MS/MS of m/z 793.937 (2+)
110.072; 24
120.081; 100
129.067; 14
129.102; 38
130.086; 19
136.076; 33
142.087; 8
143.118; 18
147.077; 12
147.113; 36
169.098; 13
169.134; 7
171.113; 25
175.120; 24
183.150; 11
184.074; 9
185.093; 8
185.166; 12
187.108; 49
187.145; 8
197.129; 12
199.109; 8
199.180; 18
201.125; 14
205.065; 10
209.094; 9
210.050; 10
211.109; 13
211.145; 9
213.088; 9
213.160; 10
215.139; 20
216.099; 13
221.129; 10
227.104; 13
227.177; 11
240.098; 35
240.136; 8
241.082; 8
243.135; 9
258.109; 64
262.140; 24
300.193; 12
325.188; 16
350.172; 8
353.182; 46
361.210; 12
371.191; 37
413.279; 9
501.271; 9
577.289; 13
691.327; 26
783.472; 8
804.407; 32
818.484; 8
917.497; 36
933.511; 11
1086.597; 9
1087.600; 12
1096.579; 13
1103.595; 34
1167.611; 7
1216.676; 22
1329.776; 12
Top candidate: EQLLK[Carboxymethyl]LINSEVDK
ID confidence: 75%
Next best: none of these, 25%
Fragment matches: 147.113 y1; 262.140 y2; 361.210 y3; 577.289 y5; 691.327 y6; 804.407 y7; 917.497 y8; 1103.595 y9; 1216.676 y10; 1329.776 y11; 258.109 b2; 371.191 b3; 783.472 b6; 129.102 y1-H2O; 130.086 y1-NH3; 240.098 b2-H2O; 241.082 b2-NH3; 353.182 b3-H2O; 413.279 internal LLK[Carboxymethyl]

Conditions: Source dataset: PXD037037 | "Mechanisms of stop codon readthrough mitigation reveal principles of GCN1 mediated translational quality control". Species listed for the study: Caenorhabditis elegans and Homo sapiens. Digestion was done with trypsin. Instrument used: Q Exactive HF. Fragmentation used: HCD.